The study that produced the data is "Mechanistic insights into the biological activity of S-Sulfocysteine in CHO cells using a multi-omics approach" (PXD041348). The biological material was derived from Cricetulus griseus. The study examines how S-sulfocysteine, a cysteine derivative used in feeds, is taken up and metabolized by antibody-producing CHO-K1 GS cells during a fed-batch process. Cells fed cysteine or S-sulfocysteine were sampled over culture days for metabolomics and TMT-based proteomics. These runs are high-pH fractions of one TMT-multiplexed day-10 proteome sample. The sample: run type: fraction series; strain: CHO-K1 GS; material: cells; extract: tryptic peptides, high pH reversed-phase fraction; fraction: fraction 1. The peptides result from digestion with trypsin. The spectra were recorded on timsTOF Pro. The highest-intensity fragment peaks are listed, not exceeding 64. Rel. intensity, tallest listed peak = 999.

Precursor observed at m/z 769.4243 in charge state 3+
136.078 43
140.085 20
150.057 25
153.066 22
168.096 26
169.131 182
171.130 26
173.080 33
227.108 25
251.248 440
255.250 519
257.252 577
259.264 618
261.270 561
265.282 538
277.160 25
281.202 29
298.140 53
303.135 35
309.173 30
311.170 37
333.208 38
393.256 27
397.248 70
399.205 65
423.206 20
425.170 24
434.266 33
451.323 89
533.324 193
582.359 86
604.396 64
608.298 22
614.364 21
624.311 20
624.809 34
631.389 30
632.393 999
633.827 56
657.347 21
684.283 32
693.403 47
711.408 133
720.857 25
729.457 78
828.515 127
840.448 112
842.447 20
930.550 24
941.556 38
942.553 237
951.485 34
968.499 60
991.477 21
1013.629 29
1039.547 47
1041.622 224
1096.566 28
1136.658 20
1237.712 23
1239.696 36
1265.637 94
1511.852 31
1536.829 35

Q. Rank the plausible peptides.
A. (+304.21)-EVVPVNVPEAQEEMK(+304.21) [99%]

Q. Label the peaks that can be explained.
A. 298.140 = internal PEA, 311.170 = internal PVN, 451.323 = y1, 533.324 = b2, 582.359 = y2, 604.396 = a3, 624.311 = y8-H2O++, 624.809 = y8-NH3++, 632.393 = b3, 684.283 = internal PEAQEE, 693.403 = y3-H2O, 711.408 = y3, 729.457 = b4, 828.515 = b5, 840.448 = y4, 942.553 = b6, 951.485 = y5-NH3, 968.499 = y5, 1013.629 = a7, 1039.547 = y6, 1041.622 = b7, 1265.637 = y8